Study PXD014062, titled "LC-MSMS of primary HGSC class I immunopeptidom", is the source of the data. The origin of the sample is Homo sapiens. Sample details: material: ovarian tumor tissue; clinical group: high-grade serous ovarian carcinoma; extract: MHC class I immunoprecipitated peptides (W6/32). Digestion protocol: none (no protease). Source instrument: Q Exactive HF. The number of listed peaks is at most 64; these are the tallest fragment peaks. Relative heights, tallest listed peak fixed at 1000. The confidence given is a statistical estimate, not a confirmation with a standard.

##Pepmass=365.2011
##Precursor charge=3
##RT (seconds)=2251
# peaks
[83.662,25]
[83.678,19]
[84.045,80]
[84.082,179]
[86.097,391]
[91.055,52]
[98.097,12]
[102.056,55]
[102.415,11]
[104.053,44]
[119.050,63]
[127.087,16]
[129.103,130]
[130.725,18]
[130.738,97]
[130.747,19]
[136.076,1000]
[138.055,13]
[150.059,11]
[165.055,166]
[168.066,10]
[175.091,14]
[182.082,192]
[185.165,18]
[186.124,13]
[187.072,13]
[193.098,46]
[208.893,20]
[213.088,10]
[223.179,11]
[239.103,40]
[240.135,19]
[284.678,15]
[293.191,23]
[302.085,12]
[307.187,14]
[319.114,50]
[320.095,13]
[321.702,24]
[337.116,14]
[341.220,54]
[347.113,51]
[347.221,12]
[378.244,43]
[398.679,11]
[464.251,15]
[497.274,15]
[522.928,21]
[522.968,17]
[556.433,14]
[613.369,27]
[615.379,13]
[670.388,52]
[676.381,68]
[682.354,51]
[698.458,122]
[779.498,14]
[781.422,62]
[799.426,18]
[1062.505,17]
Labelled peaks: 84.045 (imm(E-H2O)) | 84.082 (imm(K-NH3)) | 86.097 (imm(L/I)) | 102.056 (imm(E)) | 136.076 (imm(Y)) | 182.082 (y1) | 187.072 (int(EG)) | 239.103 (y2) | 240.135 (b2-NH3) | 307.187 (b5++) | 497.274 (b4-NH3) | 613.369 (b5)
Peptide: KQKEVIEGY (90%)
Mods: none | Backbone bonds with an ion: 3 of 8 | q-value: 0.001 | Residues the ladder does not order: K1-V5, I6-E7